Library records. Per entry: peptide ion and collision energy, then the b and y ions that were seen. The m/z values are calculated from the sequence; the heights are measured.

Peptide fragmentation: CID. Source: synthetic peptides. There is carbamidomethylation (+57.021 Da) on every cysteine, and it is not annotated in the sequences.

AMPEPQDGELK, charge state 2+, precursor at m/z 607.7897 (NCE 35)
1068.467 / 0.01 b10
1012.495 / 0.08 y9
955.383 / 0.01 b9
915.442 / 0.01 y8
826.340 / 0.01 b8
786.399 / 0.04 y7
769.319 / 0.01 b7
689.346 / 0.01 y6
654.292 / 0.01 b6
572.271 / 0.01 y10 2+
561.288 / 0.01 y5
526.233 / 0.01 b5
506.751 / 1.00 y9 2+
458.225 / 0.01 y8 2+
446.261 / 0.01 y4
429.180 / 0.01 b4
393.703 / 0.01 y7 2+
389.239 / 0.01 y3
345.177 / 0.01 y6 2+
300.138 / 0.01 b3
281.148 / 0.01 y5 2+
260.197 / 0.01 y2
203.085 / 0.01 b2

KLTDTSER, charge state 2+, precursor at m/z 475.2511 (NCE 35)
821.400 / 0.24 y7
775.383 / 0.16 b7
708.316 / 0.12 y6
646.341 / 0.05 b6
607.268 / 0.07 y5
559.309 / 0.15 b5
458.261 / 1.00 b4
411.204 / 0.61 y7 2+
391.194 / 0.27 y3
388.195 / 0.08 b7 2+
354.662 / 0.22 y6 2+
343.234 / 0.11 b3
323.674 / 0.02 b6 2+
304.162 / 0.06 y2
304.138 / 0.06 y5 2+
280.158 / 0.03 b5 2+
242.186 / 0.06 b2
229.634 / 0.05 b4 2+
175.119 / 0.34 y1

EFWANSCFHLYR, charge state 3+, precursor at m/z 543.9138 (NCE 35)
1353.616 / 0.01 y10
1167.536 / 0.01 y9
982.456 / 0.01 y7
895.424 / 0.01 y6
895.340 / 0.01 b7
735.394 / 0.05 y5
735.310 / 0.05 b6
677.311 / 0.33 y10 2+
648.278 / 0.02 b5
646.779 / 0.02 b10 2+
588.325 / 0.05 y4
584.272 / 1.00 y9 2+
548.753 / 0.23 y8 2+
534.235 / 0.11 b4
491.732 / 0.56 y7 2+
463.198 / 0.02 b3
448.216 / 0.13 y6 2+
368.200 / 0.04 y5 2+
338.182 / 0.04 y2
294.666 / 0.02 y4 2+
277.118 / 0.04 b2
226.137 / 0.01 y3 2+
175.119 / 0.03 y1

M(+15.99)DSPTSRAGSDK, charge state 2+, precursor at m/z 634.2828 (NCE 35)
1121.453 / 0.05 b11
1006.426 / 0.03 b10
1005.496 / 0.04 y10
919.394 / 0.04 b9
918.464 / 0.16 y9
862.372 / 0.02 b8
821.411 / 0.01 y8
791.335 / 0.03 b7
635.234 / 0.01 b6
548.202 / 0.01 b5
503.717 / 1.00 b10 2+
503.252 / 1.00 y10 2+
477.230 / 0.02 y5
460.201 / 0.02 b9 2+
459.736 / 0.01 y9 2+
431.690 / 0.01 b8 2+
411.209 / 0.01 y8 2+
406.193 / 0.03 y4
350.102 / 0.06 b3
263.070 / 0.05 b2
262.140 / 0.01 y2

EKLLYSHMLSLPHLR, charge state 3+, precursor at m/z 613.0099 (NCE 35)
1662.904 / 0.01 b14
1315.708 / 0.01 b11
1202.624 / 0.01 b10
1190.646 / 0.01 y10
1115.592 / 0.01 b9
1103.614 / 0.01 y9
1002.508 / 0.01 b8
966.555 / 0.08 y8
871.467 / 0.04 b7
854.490 / 0.30 y14 2+
835.515 / 0.20 y7
831.955 / 0.09 b14 2+
790.443 / 0.60 y13 2+
775.413 / 0.05 b13 2+
734.408 / 0.16 b6
733.900 / 0.19 y12 2+
722.431 / 0.28 y6
706.884 / 0.03 b12 2+
677.358 / 0.38 y11 2+
658.358 / 0.10 b11 2+
647.376 / 0.02 b5
635.399 / 0.20 y5
601.816 / 0.52 b10 2+
558.299 / 0.09 b9 2+
552.311 / 0.20 y9 2+
522.315 / 1.00 y4
501.758 / 0.05 b8 2+
484.313 / 0.09 b4
483.781 / 0.07 y8 2+
436.237 / 0.06 b7 2+
425.262 / 0.07 y3
418.261 / 0.03 y7 2+
371.229 / 0.07 b3
361.719 / 0.03 y6 2+
324.192 / 0.02 b5 2+
318.203 / 0.03 y5 2+
288.203 / 0.05 y2
261.661 / 0.13 y4 2+
258.145 / 0.04 b2
242.660 / 0.02 b4 2+
213.135 / 0.02 y3 2+
186.118 / 0.09 b3 2+
175.119 / 0.02 y1

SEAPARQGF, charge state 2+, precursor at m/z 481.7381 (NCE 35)
875.437 / 0.01 y8
797.390 / 0.05 b8
746.394 / 0.44 y7
740.369 / 0.05 b7
675.357 / 1.00 y6
612.310 / 0.07 b6
578.305 / 0.04 y5
507.267 / 0.04 y4
456.209 / 0.03 b5
438.222 / 0.02 y8 2+
399.199 / 0.07 b8 2+
385.172 / 0.02 b4
373.701 / 0.84 y7 2+
370.688 / 0.01 b7 2+
351.166 / 0.04 y3
338.182 / 0.44 y6 2+
306.659 / 0.01 b6 2+
289.656 / 0.01 y5 2+
288.119 / 0.48 b3
254.137 / 0.01 y4 2+
223.108 / 0.03 y2
217.082 / 0.54 b2
166.086 / 0.03 y1

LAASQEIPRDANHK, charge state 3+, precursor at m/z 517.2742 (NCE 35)
1266.644 / 0.01 b12
1207.618 / 0.01 y10
1079.559 / 0.01 y9
950.517 / 0.01 y8
837.433 / 0.01 y7
810.436 / 0.01 b8
740.380 / 0.01 y6
718.866 / 0.35 y13 2+
713.383 / 0.02 b7
702.355 / 0.02 b13 2+
683.347 / 1.00 y12 2+
647.829 / 0.31 y11 2+
633.826 / 0.01 b12 2+
604.313 / 0.06 y10 2+
600.299 / 0.02 b6
584.279 / 0.01 y5
576.804 / 0.01 b11 2+
541.285 / 0.01 b10 2+
540.283 / 0.07 y9 2+
483.772 / 0.24 b9 2+
475.762 / 0.06 y8 2+
471.256 / 0.01 b5
469.252 / 0.03 y4
419.220 / 0.08 y7 2+
398.215 / 0.01 y3
370.694 / 0.01 y6 2+
343.198 / 0.01 b4
284.172 / 0.01 y2
256.166 / 0.03 b3
235.130 / 0.01 y4 2+
199.611 / 0.01 y3 2+
185.128 / 0.13 b2
147.113 / 0.01 y1

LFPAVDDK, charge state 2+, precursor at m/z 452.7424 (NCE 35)
791.393 / 0.01 y7
758.372 / 0.01 b7
644.325 / 1.00 y6
643.345 / 0.03 b6
547.272 / 0.01 y5
528.318 / 0.01 b5
476.235 / 0.01 y4
429.250 / 0.01 b4
396.200 / 0.01 y7 2+
377.167 / 0.01 y3
358.213 / 0.01 b3
322.666 / 0.40 y6 2+
274.140 / 0.01 y5 2+
262.140 / 0.07 y2
261.160 / 0.41 b2
147.113 / 0.01 y1

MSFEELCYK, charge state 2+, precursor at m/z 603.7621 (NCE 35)
1075.476 / 0.47 y8
1060.411 / 0.09 b8
988.444 / 1.00 y7
897.348 / 0.10 b7
841.376 / 0.62 y6
737.317 / 0.15 b6
712.333 / 0.54 y5
624.233 / 0.10 b5
583.291 / 0.39 y4
538.242 / 0.05 y8 2+
495.191 / 0.75 b4
494.726 / 0.75 y7 2+
470.207 / 0.41 y3
421.192 / 0.01 y6 2+
366.148 / 0.06 b3
310.176 / 0.13 y2
292.149 / 0.01 y4 2+
219.080 / 0.17 b2

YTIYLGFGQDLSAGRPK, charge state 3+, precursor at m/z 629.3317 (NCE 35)
1429.700 / 0.01 b13
1271.631 / 0.01 b11
1232.638 / 0.01 y12
1175.617 / 0.01 y11
1158.547 / 0.01 b10
1043.520 / 0.01 b9
1028.548 / 0.01 y10
971.527 / 0.01 y9
915.461 / 0.01 b8
870.441 / 0.01 b16 2+
858.440 / 0.04 b7
843.468 / 0.03 y8
821.915 / 0.01 b15 2+
728.441 / 0.03 y7
711.371 / 0.03 b6
673.365 / 1.00 y13 2+
654.350 / 0.11 b5
616.823 / 0.89 y12 2+
615.357 / 0.04 y6
588.312 / 0.13 y11 2+
541.266 / 0.18 b4
528.325 / 0.02 y5
514.778 / 0.10 y10 2+
486.267 / 0.02 y9 2+
457.288 / 0.02 y4
422.238 / 0.01 y8 2+
378.202 / 0.06 b3
364.724 / 0.02 y7 2+
308.182 / 0.01 y6 2+
265.118 / 0.24 b2
264.666 / 0.01 y5 2+
244.166 / 0.01 y2
229.148 / 0.02 y4 2+

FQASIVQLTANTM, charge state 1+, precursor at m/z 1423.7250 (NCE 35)
1276.657 / 0.02 y12
1274.674 / 1.00 b12
1173.626 / 0.47 b11
1148.598 / 0.04 y11
1077.561 / 0.03 y10
1059.583 / 0.49 b10
990.529 / 0.02 y9
988.546 / 0.29 b9
887.499 / 0.40 b8
877.445 / 0.12 y8
778.376 / 0.16 y7
774.414 / 0.10 b7
650.318 / 0.02 y6
646.356 / 0.04 b6
547.287 / 0.01 b5
537.234 / 0.01 y5
436.186 / 0.01 y4
434.203 / 0.01 b4